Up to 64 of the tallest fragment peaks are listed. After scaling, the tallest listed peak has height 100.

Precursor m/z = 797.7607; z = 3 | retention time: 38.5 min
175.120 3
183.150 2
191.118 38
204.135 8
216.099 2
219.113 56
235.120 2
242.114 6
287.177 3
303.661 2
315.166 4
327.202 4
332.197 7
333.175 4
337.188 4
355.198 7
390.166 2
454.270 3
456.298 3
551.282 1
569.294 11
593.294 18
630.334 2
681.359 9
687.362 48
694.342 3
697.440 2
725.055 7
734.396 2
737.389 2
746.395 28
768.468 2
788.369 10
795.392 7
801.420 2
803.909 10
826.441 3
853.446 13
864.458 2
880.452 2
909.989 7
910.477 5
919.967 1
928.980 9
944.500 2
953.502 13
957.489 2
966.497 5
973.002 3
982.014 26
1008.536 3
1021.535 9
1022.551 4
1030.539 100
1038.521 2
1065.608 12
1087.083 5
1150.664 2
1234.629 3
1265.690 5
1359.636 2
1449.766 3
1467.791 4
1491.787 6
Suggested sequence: AFLPGSLVDTRPVKDTTPYEGK [secure]
Mods: none; Molecular formula: C108H171N27O34; Calculated mass: 2390.2482 Da; Error: +5.1 ppm; Bond coverage: 16 of 21; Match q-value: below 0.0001; Residues the ladder does not order: A1-F2, T10-R11, K14-D15, P18-Y19, G21-K22
Interpreted peaks:
175.120 3 unknown
183.150 2 unknown
191.118 38 a2
204.135 8 y2
216.099 2 unknown
219.113 56 b2
235.120 2 unknown
242.114 6 internal PGS
287.177 3 unknown
303.661 2 unknown
315.166 4 y3-H2O
327.202 4 unknown
332.197 7 b3
333.175 4 y3
337.188 4 unknown
355.198 7 internal LPGS
390.166 2 internal PYE
454.270 3 internal PGSLV
456.298 3 unknown
551.282 1 unknown
569.294 11 y10++
593.294 18 y5
630.334 2 unknown
681.359 9 unknown
687.362 48 y12-NH3++
694.342 3 y6
697.440 2 unknown
725.055 7 y20+++
734.396 2 unknown
737.389 2 y13-H2O++
746.395 28 y13++
768.468 2 unknown
788.369 10 unknown
795.392 7 y7
801.420 2 unknown
803.909 10 y14++
826.441 3 unknown
853.446 13 y15++
864.458 2 unknown
880.452 2 unknown
909.989 7 y16++
910.477 5 unknown
919.967 1 unknown
928.980 9 unknown
944.500 2 y17-H2O++
953.502 13 y17++
957.489 2 unknown
966.497 5 unknown
973.002 3 y18-H2O++
982.014 26 y18++
1008.536 3 unknown
1021.535 9 b19-NH3++
1022.551 4 unknown
1030.539 100 y19++
1038.521 2 y9
1065.608 12 unknown
1087.083 5 y20++
1150.664 2 unknown
1234.629 3 y11
1265.690 5 unknown
1359.636 2 unknown
1449.766 3 unknown
1467.791 4 unknown
1491.787 6 y13

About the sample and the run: Sample organism: Burkholderia sp. H5.7(2011). Recorded for this sample: strain: SRS-46; genome: SAMN08567954; material: cells; treatment: untreated (no uranium); dose: 0 µM uranium; time: 1 day; medium: 4 M medium with 0.04% yeast extract. Proteins were cut into peptides with trypsin. Source instrument: Q Exactive.